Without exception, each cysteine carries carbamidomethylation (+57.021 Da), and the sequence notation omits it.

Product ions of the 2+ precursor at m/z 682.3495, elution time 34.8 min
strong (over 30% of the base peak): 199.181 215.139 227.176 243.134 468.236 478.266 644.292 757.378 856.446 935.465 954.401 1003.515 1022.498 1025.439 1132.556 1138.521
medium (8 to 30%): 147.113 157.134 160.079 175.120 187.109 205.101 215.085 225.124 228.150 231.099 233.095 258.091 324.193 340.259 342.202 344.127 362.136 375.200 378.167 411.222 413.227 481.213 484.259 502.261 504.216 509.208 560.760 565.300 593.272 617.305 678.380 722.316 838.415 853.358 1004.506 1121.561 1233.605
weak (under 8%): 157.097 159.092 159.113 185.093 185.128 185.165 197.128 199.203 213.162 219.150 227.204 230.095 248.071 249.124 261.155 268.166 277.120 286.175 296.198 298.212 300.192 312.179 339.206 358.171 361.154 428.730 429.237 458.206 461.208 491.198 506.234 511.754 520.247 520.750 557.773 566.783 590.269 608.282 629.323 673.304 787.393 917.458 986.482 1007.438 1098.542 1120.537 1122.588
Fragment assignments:
y8	935.465
a2	215.139
y9	1022.498
b2	243.134
y8^2+	468.236
y4	478.266
y7	838.415
y5	565.300
y10	1121.561
y6	678.380
b3	342.202
b3-H2O	324.193
b2-H2O	225.124
y1	147.113
b4-H2O	411.222
SPCL internal	458.206
y9^2+	511.754
b4	429.237
y8-H2O	917.458
CLS internal	361.154
LVS internal	300.192
Candidate sequences:
  ELVSPCLSPSFK: 0.99
Molecular formula: C61H98N14O19S | Calculated monoisotopic mass: 1362.6853 Da | Share of listed intensity explained: 27% | Bonds covered: 8 of 11 | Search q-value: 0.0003 | From protein: Ectonucleoside triphosphate diphosphohydrolase 5 (ENTPD6, F6ZHF7) | Location: 339-350 | Order not shown by the fragments: E1-L2, P9-F11
Likely co-fragmented peptide: MTEFVLCATHR [z=2] - y1 175.120, b2 233.095, y2 312.179, b3 362.136, y3 413.227, y4 484.259, b4 509.208, y5 644.292, y6 757.378, y7 856.446, y8 1003.515, y9 1132.556, y10 1233.605

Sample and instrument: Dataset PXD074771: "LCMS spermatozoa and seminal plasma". Organism(s): Equus caballus. Ejaculates separated into seminal plasma and sperm pellet; proteins digested and analysed by Vanquish nanoLC with Orbitrap Exploris 240 in DDA mode; Sequest HT search against horse UniProt proteome, 1% FDR. Recorded for this sample: material: seminal plasma. Peptides were generated by digestion with trypsin. Fragmented using HCD.